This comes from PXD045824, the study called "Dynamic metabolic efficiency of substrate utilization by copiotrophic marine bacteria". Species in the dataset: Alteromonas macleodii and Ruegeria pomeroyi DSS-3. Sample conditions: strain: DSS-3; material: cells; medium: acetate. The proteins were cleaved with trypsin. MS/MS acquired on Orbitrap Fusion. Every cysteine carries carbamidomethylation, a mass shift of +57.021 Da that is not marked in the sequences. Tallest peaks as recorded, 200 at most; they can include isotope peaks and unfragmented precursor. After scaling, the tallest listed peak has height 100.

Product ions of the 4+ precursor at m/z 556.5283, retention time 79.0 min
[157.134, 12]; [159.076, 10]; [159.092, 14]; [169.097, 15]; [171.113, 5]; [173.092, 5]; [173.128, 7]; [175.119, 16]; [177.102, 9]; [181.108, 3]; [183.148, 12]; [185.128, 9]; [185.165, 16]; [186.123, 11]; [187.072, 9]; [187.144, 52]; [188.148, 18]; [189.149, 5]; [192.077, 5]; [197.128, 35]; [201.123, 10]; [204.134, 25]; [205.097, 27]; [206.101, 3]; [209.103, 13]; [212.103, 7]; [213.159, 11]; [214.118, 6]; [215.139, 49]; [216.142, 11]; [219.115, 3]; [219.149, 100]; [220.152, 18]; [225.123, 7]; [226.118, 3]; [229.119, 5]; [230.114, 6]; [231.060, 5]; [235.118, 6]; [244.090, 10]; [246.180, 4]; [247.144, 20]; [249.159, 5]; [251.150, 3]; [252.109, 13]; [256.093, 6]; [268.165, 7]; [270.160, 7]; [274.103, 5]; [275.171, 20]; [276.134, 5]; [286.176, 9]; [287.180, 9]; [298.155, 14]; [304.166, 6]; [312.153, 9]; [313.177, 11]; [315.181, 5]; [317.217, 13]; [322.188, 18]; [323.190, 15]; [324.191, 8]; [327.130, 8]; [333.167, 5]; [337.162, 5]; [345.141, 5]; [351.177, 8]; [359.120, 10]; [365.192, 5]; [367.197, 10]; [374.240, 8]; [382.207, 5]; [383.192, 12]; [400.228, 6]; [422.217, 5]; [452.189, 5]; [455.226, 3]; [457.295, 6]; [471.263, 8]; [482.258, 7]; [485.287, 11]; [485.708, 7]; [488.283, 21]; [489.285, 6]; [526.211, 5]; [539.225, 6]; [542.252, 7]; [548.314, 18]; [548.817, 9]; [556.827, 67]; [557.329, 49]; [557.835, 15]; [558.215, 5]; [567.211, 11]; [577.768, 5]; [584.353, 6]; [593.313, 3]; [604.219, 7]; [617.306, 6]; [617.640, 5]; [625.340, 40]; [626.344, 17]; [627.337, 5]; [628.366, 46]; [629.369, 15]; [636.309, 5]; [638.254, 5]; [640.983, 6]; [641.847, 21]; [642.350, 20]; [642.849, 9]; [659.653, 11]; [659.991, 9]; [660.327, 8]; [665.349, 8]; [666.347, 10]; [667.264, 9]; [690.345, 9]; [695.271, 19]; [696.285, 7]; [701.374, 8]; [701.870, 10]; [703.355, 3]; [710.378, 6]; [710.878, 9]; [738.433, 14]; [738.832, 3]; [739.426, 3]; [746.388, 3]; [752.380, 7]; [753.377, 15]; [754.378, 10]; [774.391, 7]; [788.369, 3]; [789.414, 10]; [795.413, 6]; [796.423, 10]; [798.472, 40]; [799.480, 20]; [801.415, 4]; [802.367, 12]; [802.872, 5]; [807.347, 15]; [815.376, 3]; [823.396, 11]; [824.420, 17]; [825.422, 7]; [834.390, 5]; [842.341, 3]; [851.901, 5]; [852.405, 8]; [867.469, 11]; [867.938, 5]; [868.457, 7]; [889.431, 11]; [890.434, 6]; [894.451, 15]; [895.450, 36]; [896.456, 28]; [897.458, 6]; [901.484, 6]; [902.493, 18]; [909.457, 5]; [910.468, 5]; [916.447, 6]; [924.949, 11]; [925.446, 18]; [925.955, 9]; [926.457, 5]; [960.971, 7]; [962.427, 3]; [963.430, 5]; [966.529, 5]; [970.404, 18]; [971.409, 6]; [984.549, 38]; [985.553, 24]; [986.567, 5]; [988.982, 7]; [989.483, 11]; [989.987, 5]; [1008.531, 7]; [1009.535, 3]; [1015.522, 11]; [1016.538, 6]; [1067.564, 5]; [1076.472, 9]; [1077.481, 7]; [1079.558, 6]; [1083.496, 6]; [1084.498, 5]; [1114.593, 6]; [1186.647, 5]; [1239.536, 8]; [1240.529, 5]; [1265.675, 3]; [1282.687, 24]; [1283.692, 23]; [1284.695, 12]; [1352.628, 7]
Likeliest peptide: VFGADDQAHPAVNYLHNVAGK [99%]
Elemental formula: C99H147N29O30 | Theoretical neutral mass: 2222.0869 Da | Matched intensity: 28% | Bonds covered: 14 of 20 | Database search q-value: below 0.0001 | Protein match: Adenylyl-sulfate kinase (sat, Q5LV02) | Species: Ruegeria pomeroyi | Neutral mass: 2222.084 Da | Order taken from the database: V1-F2, D5-A8, P10-A11, G20-K21
Ion assignments: 186.123 -> y2-H2O, 204.134 -> y2, 219.149 -> a2, 220.152 -> a2 13C, 247.144 -> b2, 268.165 -> internal PAV, 275.171 -> y3, 276.134 -> internal FGA, 304.166 -> b3, 313.177 -> y6++, 337.162 -> internal QAH, 351.177 -> internal HNV, 359.120 -> internal DDQ, 365.192 -> internal LHN, 374.240 -> y4, 382.207 -> internal PAVN, 422.217 -> internal HNVA, 452.189 -> internal DQAH, 488.283 -> y5, 489.285 -> y5 13C, 625.340 -> y6, 626.344 -> y6 13C, 641.847 -> y12++, 642.350 -> y12++ 13C, 642.849 -> y12++ 13C2, 659.653 -> y19+++, 659.991 -> y19+++ 13C, 660.327 -> y19+++ 13C2, 701.870 -> y13-NH3++, 710.378 -> y13++, 710.878 -> y13++ 13C, 738.433 -> y7, 801.415 -> y15-NH3++, 901.484 -> y8, 916.447 -> y17-NH3++, 924.949 -> y17++, 925.446 -> y17++ 13C, 925.955 -> y17++ 13C2, 926.457 -> y17++ 13C3, 988.982 -> y19++, 989.483 -> y19++ 13C, 989.987 -> y19++ 13C2, 1015.522 -> y9, 1114.593 -> y10, 1265.675 -> y12-NH3, 1282.687 -> y12, 1283.692 -> y12 13C, 1284.695 -> y12 13C2